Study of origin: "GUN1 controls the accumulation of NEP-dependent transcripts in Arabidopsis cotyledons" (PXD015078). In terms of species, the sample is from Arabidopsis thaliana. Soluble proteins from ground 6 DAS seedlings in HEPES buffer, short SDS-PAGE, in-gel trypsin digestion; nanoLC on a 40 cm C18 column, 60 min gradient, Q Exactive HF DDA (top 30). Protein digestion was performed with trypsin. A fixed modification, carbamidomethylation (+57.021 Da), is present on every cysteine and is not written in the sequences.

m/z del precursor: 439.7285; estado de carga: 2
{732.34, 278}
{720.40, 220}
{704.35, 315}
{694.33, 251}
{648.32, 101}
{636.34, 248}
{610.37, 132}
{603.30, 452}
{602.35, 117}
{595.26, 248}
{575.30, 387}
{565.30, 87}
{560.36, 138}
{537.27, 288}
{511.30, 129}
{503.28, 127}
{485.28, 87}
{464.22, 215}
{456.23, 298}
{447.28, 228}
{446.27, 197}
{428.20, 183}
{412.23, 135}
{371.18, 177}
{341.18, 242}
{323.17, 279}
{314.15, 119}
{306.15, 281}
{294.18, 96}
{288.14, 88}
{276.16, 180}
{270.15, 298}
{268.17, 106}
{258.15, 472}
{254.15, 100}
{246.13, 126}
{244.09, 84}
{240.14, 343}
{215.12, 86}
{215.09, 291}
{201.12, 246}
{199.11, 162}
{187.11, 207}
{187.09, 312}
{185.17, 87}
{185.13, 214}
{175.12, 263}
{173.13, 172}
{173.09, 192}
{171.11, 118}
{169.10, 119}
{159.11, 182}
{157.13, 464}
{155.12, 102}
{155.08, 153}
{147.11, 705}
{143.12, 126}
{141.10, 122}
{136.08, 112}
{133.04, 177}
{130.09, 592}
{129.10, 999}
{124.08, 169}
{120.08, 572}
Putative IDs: {"ALVMGMEK": "95%"}
Calculated mass: 877.4401 Da
Explained intensity: 40%
Bond coverage: 5 of 7
Measured neutral mass: 877.442 Da
Residues the ladder does not order: A1-L2, G5-M6
Peaks accounted for: 147.11 [y1], 276.16 [y2], 464.22 [y4], 595.26 [y5], 694.33 [y6], 185.13 [b2], 603.30 [b6], 732.34 [b7], 129.10 [y1-H2O], 130.09 [y1-NH3], 258.15 [y2-H2O], 157.13 [a2], 575.30 [a6], 704.35 [a7], 288.14 [int. VMG]